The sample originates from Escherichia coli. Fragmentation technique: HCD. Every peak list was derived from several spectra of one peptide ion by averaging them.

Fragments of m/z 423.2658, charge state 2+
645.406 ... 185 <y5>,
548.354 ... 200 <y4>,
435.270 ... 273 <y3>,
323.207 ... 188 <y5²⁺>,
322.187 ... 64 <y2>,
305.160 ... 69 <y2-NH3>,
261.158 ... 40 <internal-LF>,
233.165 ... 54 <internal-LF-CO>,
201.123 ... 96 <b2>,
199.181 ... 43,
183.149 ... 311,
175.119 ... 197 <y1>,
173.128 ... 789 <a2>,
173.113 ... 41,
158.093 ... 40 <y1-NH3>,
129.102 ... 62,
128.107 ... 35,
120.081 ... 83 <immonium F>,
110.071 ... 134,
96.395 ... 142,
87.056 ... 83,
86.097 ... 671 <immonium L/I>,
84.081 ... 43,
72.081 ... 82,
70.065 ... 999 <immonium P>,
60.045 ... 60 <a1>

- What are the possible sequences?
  {"SLPLLFR": 0.99}